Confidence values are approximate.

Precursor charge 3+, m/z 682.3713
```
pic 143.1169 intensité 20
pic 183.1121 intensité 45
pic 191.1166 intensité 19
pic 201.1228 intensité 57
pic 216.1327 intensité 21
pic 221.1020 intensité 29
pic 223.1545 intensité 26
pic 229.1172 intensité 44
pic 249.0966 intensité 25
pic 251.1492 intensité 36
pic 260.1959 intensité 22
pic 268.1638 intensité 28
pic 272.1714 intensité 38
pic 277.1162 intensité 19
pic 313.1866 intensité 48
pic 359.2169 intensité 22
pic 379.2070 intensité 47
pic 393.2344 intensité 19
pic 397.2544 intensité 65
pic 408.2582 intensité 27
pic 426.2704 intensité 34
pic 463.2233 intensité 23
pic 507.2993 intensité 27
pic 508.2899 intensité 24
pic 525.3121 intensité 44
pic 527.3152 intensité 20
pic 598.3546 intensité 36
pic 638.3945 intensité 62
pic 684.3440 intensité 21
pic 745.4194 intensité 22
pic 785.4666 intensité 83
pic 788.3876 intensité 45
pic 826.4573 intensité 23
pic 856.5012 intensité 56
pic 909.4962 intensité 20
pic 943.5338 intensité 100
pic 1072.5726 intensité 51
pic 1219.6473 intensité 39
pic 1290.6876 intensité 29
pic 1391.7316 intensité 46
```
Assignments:
  260.20 y2
  397.25 y3
  525.31 y4
  638.39 y5
  785.47 y6
  393.23 y6++
  856.50 y7
  943.53 y8
  1072.57 y9
  1219.65 y10
  1290.69 y11
  1391.73 y12
  229.12 b2
  826.46 b8
  507.30 y4-H2O
  508.29 y4-NH3
  201.12 a2
  216.13 SK internal
  223.15 HI-CO internal
  251.15 HI internal
  277.12 FE internal
  313.19 PSK internal
  379.21 LQH internal
  426.27 PSKI internal
  527.32 PSKIT internal
  598.35 PSKITA internal
Likeliest peptide: LDPSKITAFESAFLQHIK
Assignment confidence: very strong
Modified residues: none | Precursor mass error: -3.5 ppm | Share of listed intensity explained: 74% | Bonds covered: 12 of 17 | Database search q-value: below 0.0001

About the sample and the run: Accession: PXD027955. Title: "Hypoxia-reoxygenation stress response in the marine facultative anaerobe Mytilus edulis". Origin (species): Mytilus edulis. Experimental condition: material: digestive gland mitochondria; extract: phosphoprotein enrichment; treatment: hypoxia-reoxygenation (10 min anoxia, 15 min reoxygenation). Digest: trypsin. Note that the instrument was Q Exactive.